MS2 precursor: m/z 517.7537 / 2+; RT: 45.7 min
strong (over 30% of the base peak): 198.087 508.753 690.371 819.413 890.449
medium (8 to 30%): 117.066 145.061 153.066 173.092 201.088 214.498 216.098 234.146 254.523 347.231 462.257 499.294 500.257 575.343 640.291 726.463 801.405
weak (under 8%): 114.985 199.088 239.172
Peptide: GSAEDIDLSK (prob. 99%)
Modifications: none
Chemical formula: C42H71N11O19
Precursor error: +0.1 ppm
Share of listed intensity explained: 85%
Bond coverage: 7 of 9
Protein match: Isoleucine--tRNA ligase (ileS, A0A0D8FWJ5)
Protein positions: 762-771
Taxon: Ferrimicrobium acidiphilum
Order taken from the database: G1-S2, S9-K10
Interpreted peaks: 117.066 -> a2, 145.061 -> b2, 173.092 -> internal-AE-CO, 198.087 -> b3-H2O, 201.088 -> internal-AE, 216.098 -> b3, 234.146 -> y2, 347.231 -> y3, 462.257 -> y4, 508.753 -> p-H2O^2, 575.343 -> y5, 690.371 -> y6, 801.405 -> y7-H2O, 819.413 -> y7, 890.449 -> y8

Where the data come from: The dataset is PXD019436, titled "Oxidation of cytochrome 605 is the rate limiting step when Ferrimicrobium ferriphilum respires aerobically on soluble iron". The origin of the sample is Ferrimicrobium acidiphilum DSM 19497. Digested with trypsin. MS instrument: Orbitrap Fusion | fragmentation: HCD.